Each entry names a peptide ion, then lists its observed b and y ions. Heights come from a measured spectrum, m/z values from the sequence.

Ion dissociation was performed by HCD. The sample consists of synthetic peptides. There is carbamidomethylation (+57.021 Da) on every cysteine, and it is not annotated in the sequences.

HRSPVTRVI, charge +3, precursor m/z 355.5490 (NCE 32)
488.32|999 y4
147.59|440 b2++
191.10|320 b3++
587.39|260 y5
684.44|210 y6
464.29|200 y8++
381.20|180 b3
294.17|150 b2
239.63|110 b4++
387.27|90 y3
289.16|70 b5++
417.74|60 b7++
577.32|60 b5
771.47|60 y7
132.10|50 y1
231.17|40 y2

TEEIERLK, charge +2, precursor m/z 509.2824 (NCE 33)
787.47|999 y6
231.10|509 b2
658.42|400 y5
545.34|290 y4
360.14|160 b3
916.51|130 y7
147.11|110 y1
416.30|100 y3
458.76|100 y7++
394.24|70 y6++
758.37|60 b6
871.45|40 b7
260.20|20 y2
329.72|10 y5++
379.69|10 b6++

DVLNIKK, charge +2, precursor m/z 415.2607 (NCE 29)
615.42|999 y5
215.10|360 b2
502.33|300 y4
275.21|200 y2
147.11|120 y1
388.29|100 y3
308.21|90 y5++
357.75|70 y6++
442.23|50 b4
328.19|30 b3
555.31|10 b5
714.49|10 y6

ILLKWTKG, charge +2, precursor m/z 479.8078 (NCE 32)
732.44|999 y6
227.18|669 b2
619.36|549 y5
491.26|539 y4
845.52|450 y7
423.27|340 y7++
204.13|240 y2
305.18|180 y3
366.72|150 y6++
310.18|50 y5++
654.43|50 b5
340.26|40 b3

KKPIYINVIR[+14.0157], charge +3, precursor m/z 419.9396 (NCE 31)
515.33|999 y4
302.22|300 y2
401.29|290 y3
628.41|240 y5
630.40|230 b5
189.13|220 y1
129.10|100 b2++
257.20|90 b2
791.48|60 y6
467.33|50 b4
315.70|20 b5++
743.48|20 b6
857.52|10 b7

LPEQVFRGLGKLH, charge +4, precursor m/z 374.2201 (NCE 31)
156.08|999 y1
642.36|330 y11++
460.93|300 y12+++
577.84|250 y10++
464.28|230 y8++
269.16|190 y2
513.81|190 y9++
454.28|80 y4
390.75|50 y7++
613.36|40 b11++
624.38|40 y6
211.14|20 b2
227.64|20 y4++
468.25|20 b4
927.55|20 y8
340.19|10 b3
397.26|10 y3
1026.62|10 y9

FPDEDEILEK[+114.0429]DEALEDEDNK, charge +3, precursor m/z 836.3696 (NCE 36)
261.16|999 y2
749.29|959 y6
862.38|849 y7
933.42|709 y8
733.27|639 b6
620.25|599 y5
1177.49|569 y10
505.23|539 y4
846.35|490 b7
376.18|450 y3
1062.46|360 y9
147.11|340 y1
604.22|340 b5
959.44|230 b8
1088.48|230 b9
360.16|210 b3
245.13|160 b2
1419.62|120 y11

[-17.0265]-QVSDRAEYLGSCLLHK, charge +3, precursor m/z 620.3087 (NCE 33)
769.35|999 b7
932.41|849 b8
814.42|759 y7
284.17|310 y2
147.11|210 y1
927.51|190 y8
640.30|150 b6
757.40|150 y6
569.27|130 b5
670.37|110 y5
464.26|100 y8++
379.20|90 y6++
397.26|90 y3
407.72|90 y7++
1045.49|80 b9
510.34|70 y4
1102.52|70 b10
335.69|60 y5++
824.91|60 y14++
211.11|40 b2

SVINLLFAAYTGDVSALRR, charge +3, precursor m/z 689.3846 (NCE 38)
713.88|999 y13++
770.42|769 y14++
187.11|509 b2
883.98|480 y16++
640.34|440 y12++
175.12|380 y1
701.44|350 y6
351.22|340 y6++
940.52|260 y17++
604.82|250 y11++
826.96|250 y15++
569.30|150 y10++
527.32|140 b5
974.54|130 y9
300.19|110 b3
414.23|110 b4
1137.60|110 y10
487.77|90 y9++
602.37|90 y5
873.49|80 y8
1208.64|60 y11
1279.68|60 y12
816.47|40 y7
301.69|20 y5++
437.25|20 y8++
946.52|20 b18++

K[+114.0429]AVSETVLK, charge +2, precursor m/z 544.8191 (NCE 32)
775.46|999 y7
676.39|559 y6
846.49|509 y8
147.11|360 y1
260.20|290 y2
413.25|270 b3
314.18|220 b2
829.44|190 b7
730.37|130 b6
460.31|110 y4
589.36|70 y5
629.33|70 b5
359.27|60 y3
942.53|60 b8
500.28|30 b4

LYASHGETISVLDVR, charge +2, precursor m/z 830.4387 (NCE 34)
274.19|999 y2
1088.59|579 y10
613.33|170 y11++
902.53|150 y8
277.15|140 b2
175.12|130 y1
688.40|130 y6
1225.65|110 y11
1031.57|90 y9
692.36|80 y13++
801.48|80 y7
1312.69|80 y12
656.85|70 y12++
348.19|60 b3
1383.72|60 y13
389.21|50 y3
572.28|50 b5
758.35|40 b7
773.90|40 y14++
859.39|40 b8
1386.69|40 b13
502.30|30 y4
629.30|30 b6
1059.51|30 b10
972.48|20 b9
601.37|10 y5

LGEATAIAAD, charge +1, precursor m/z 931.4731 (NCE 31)
543.28|999 b6
371.19|536 b4
300.16|304 b3
656.36|261 b7
472.24|159 b5
727.40|130 b8
276.12|101 y3